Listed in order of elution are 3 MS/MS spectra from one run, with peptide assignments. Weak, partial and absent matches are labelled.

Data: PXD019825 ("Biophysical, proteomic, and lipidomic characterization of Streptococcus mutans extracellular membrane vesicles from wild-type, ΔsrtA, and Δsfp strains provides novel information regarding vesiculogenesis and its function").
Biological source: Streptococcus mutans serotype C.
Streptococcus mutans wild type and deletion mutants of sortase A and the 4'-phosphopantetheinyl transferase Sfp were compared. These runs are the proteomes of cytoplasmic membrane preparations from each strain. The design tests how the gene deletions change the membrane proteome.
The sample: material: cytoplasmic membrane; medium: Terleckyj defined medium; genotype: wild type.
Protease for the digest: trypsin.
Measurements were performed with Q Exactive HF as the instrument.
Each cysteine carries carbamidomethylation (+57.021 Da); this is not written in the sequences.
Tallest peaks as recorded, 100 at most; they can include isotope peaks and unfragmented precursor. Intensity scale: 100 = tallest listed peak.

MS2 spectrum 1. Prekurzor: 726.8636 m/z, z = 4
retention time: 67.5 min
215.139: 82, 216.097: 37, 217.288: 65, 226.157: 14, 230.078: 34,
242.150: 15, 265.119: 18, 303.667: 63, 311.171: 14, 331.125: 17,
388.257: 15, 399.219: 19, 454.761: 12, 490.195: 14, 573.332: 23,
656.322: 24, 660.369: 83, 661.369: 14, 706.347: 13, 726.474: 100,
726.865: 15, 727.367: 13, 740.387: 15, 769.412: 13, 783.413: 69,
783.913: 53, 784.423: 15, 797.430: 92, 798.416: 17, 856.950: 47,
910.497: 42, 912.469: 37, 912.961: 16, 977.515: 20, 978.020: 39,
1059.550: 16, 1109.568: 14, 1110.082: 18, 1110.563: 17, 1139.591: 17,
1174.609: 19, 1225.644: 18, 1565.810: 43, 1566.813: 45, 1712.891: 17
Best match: LTNDN(deam)GATYIQFPKDSEVIHSGQLQK
How sure: more likely than not
Lower-ranked matches: LTNDNGATYIQ(deam)FPKDSEVIHSGQLQK, less likely
Too few site-determining ions to place the modification firmly.
Ions assigned, taking the likeliest candidate: y3 at 388.257, y5 at 573.332, y6 at 660.369, y7 at 797.430, y7(2+) at 399.219, y8 at 910.497, y11 at 1225.644, y14 at 1565.810, y14(2+) at 783.413, y15 at 1712.891, y15(2+) at 856.950, y17(2+) at 977.515, y19(2+) at 1109.568, b2 at 215.139, y16-17(2+) at 912.469, b3-18 at 311.171, precursor(4+) at 726.865, internal-TN at 216.097, internal-ND at 230.078, internal-IQ at 242.150, internal-TY at 265.119, internal-TND at 331.125, internal-PKDSEV at 656.322, y6 isotope at 661.369, y14(2+) isotope at 783.913, y17(2+) isotope at 978.020, y14 isotope at 1566.813

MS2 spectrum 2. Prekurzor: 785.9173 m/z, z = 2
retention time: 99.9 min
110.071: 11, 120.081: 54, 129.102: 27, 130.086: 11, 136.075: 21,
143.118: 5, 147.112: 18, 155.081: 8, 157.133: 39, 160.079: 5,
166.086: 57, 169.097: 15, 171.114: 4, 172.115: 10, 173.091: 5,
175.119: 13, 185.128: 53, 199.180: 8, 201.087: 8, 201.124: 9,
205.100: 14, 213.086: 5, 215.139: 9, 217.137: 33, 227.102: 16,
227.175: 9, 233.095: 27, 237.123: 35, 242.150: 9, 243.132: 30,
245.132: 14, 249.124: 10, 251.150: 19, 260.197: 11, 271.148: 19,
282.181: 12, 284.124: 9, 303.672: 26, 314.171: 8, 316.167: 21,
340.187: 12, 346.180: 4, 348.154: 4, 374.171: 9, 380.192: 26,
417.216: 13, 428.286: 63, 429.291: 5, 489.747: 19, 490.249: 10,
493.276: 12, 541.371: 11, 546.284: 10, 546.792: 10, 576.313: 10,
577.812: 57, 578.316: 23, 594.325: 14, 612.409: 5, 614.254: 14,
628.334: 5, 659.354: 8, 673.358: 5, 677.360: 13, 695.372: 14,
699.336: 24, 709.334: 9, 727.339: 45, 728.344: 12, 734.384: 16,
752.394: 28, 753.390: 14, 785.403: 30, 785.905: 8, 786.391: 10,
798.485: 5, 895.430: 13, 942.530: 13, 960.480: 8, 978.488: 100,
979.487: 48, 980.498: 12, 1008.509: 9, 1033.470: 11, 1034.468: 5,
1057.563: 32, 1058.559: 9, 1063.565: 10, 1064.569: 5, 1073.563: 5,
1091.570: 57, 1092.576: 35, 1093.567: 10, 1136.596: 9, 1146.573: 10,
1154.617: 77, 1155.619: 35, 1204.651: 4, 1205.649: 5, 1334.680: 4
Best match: ALMTPN(deam)GSWALPAIK
How sure: almost certain
Modified residues: deamidation on N6
Ions assigned: y1 at 147.112, y2 at 260.197, y4 at 428.286, y5 at 541.371, y6 at 612.409, y7 at 798.485, y9 at 942.530, y10 at 1057.563, y11 at 1154.617, y11(2+) at 577.812, y12(2+) at 628.334, b2 at 185.128, b3 at 316.167, b4 at 417.216, y1-18 at 129.102, y1-17 at 130.086, y11-18 at 1136.596, a2 at 157.133, internal-ALP at 282.181, internal-LMT at 346.180, internal-PN(deam)GSWA at 614.254, y4 isotope at 429.291, y11(2+) isotope at 578.316, y10 isotope at 1058.559, y11 isotope at 1155.619

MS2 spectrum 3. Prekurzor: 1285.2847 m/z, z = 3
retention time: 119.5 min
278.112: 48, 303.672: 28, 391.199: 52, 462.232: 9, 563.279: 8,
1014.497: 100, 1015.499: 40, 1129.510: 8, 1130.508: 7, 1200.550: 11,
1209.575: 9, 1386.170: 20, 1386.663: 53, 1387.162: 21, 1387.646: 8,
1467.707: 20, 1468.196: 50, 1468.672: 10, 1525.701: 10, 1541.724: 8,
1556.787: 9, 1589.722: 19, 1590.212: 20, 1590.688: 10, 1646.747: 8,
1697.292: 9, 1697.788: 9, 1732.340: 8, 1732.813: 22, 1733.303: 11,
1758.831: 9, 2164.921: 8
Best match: NYIATIEDYPQEGVTFRDISPLMAN(deam)GNAYSYAIR
How sure: highly likely
Modified residues: deamidation on N25
Ions assigned: y9 at 1014.497, y10 at 1129.510, y11 at 1200.550, y14 at 1541.724, y25(2+) at 1386.170, y26(2+) at 1467.707, y28(2+) at 1589.722, y31(2+) at 1732.340, b2 at 278.112, b3 at 391.199, b4 at 462.232, b5 at 563.279, y9 isotope at 1015.499, y10 isotope at 1130.508, y25(2+) isotope at 1386.663, y25(2+) 2nd isotope at 1387.162, y28(2+) isotope at 1590.212